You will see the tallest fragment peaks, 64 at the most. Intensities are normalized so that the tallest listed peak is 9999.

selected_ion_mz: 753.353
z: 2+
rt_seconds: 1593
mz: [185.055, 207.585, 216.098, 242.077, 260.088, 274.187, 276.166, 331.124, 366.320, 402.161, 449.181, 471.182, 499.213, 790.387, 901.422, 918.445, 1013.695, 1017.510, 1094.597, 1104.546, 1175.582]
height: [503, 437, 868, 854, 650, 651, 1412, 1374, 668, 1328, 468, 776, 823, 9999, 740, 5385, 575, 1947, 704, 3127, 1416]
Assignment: DSGAASVQPC[Carbamidomethyl]SATVR
Match confidence: firm, 99%
PTMs: carbamidomethylation on C10
Formula: C59H100N20O24S
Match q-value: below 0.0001
Fragment ions: 185.055 b2-H2O | 216.098 int SGA | 242.077 b3-H2O | 260.088 b3 | 274.187 y2 | 331.124 b4 | 402.161 b5 | 471.182 b6-H2O | 790.387 y7 | 901.422 y8-NH3 | 918.445 y8 | 1017.510 y9 | 1104.546 y10 | 1175.582 y11

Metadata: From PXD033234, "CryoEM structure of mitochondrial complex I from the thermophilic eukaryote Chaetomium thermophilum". Organism of origin: Thermochaetoides thermophila. Purified complex I reduced with TCEP, alkylated with IAA, digested on S-Trap, C18 desalted; nanoLC on 50 cm C18 column, 45 min gradient, Orbitrap Fusion Lumos data-dependent HCD. Experimental condition: material: purified mitochondrial complex I. enzyme=trypsin. How were the spectra acquired? On Orbitrap Fusion Lumos, using HCD.